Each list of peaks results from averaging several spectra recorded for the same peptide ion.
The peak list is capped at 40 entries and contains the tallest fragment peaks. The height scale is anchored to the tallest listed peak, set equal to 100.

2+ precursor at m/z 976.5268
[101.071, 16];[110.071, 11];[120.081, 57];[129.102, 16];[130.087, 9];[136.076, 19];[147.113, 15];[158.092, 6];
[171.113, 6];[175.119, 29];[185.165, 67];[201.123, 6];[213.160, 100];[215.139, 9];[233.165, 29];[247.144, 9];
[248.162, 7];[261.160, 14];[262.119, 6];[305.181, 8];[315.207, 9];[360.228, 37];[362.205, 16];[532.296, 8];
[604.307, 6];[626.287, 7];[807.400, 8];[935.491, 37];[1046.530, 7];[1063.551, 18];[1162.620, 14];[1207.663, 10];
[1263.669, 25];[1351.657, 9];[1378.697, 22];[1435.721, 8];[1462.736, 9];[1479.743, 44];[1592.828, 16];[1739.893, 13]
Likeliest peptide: LVFITDTVQPVINQGGTK, carrying a sodium ion in place of a proton (+21.982 Da) at an undetermined site
Certainty: confident
Other candidates: none close
Species: Escherichia coli
Peak annotations:
[101.071, 16] Q immonium;[110.071, 11] ?;[120.081, 57] F immonium;[129.102, 16] ?;[130.087, 9] ?;[136.076, 19] ?;[147.113, 15] ?;[158.092, 6] ?;
[171.113, 6] ?;[175.119, 29] ?;[185.165, 67] a2;[201.123, 6] internal TV;[213.160, 100] b2;[215.139, 9] internal IT;[233.165, 29] internal FI-CO;[247.144, 9] internal VF;
[248.162, 7] ?;[261.160, 14] internal FI;[262.119, 6] ?;[305.181, 8] ?;[315.207, 9] ?;[360.228, 37] b3;[362.205, 16] internal FIT;[532.296, 8] ?;
[604.307, 6] ?;[626.287, 7] y6;[807.400, 8] ?;[935.491, 37] y9;[1046.530, 7] y10-NH3;[1063.551, 18] y10;[1162.620, 14] y11;[1207.663, 10] ?;
[1263.669, 25] y12;[1351.657, 9] ?;[1378.697, 22] y13;[1435.721, 8] ?;[1462.736, 9] ?;[1479.743, 44] y14;[1592.828, 16] y15;[1739.893, 13] y16

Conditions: This sample is of Escherichia coli origin. Peptides were fragmented with HCD.